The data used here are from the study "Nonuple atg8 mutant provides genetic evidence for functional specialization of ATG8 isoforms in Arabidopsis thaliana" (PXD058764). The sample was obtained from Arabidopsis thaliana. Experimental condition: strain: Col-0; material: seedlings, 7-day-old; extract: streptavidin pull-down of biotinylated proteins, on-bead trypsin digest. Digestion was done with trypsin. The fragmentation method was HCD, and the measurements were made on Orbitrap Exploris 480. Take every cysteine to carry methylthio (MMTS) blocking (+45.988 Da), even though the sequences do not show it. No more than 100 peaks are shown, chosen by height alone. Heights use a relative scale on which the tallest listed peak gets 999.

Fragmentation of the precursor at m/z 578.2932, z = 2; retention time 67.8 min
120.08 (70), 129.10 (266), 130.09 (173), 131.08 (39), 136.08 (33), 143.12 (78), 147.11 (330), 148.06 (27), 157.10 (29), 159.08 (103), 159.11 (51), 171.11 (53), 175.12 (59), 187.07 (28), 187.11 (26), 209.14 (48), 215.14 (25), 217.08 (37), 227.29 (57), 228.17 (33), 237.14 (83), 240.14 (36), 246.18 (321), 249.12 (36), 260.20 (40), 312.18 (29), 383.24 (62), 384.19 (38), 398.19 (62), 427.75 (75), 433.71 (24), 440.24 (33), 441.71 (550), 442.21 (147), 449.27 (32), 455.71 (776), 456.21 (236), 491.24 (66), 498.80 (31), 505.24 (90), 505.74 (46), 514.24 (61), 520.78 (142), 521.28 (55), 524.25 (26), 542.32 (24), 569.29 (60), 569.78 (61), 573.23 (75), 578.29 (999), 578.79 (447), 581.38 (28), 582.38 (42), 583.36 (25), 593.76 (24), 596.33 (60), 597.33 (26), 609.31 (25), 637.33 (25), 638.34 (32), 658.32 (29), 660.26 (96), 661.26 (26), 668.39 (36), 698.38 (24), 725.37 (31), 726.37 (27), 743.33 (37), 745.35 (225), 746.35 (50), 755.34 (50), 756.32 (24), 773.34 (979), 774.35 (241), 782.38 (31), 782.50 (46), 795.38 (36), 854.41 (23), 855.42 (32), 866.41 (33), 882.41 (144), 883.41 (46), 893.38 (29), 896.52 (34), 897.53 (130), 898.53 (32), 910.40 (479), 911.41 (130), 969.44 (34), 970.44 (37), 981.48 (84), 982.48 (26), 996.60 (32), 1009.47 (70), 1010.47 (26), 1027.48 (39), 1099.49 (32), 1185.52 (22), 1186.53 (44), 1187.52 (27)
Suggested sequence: DADRDSLHVK, probability 99%
Modified residues: none | Elemental formula: C47H78N16O18 | Monoisotopic mass: 1154.5680 Da | Cleavages seen: 9 of 9 | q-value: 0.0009 | Precursor neutral mass: 1154.572 Da | Termini: one end was not made by the enzyme | Residues the ladder does not order: none
Fragment assignments:
147.11: y1
246.18: y2
383.24: y3
583.36: y5
698.38: y6
427.75: y7 2+
520.78: y9 2+
187.07: b2
573.23: b5
660.26: b6
773.34: b7
910.40: b8
455.71: b8 2+
1009.47: b9
505.24: b9 2+
129.10: y1-H2O
130.09: y1-NH3
228.17: y2-H2O
755.34: b7-H2O
756.32: b7-NH3
893.38: b8-NH3
159.08: a2
745.35: a7
882.41: a8
981.48: a9
569.29: prec-H2O 2+
569.78: prec-NH3 2+
578.29: prec 2+
209.14: internal HV-CO
237.14: internal HV
456.21: b8 2+ M+1
505.74: b9 2+ M+1
521.28: y9 2+ M+1
578.79: prec 2+ M+1
661.26: b6 M+1
746.35: a7 M+1
774.35: b7 M+1
883.41: a8 M+1
911.41: b8 M+1
982.48: a9 M+1
1010.47: b9 M+1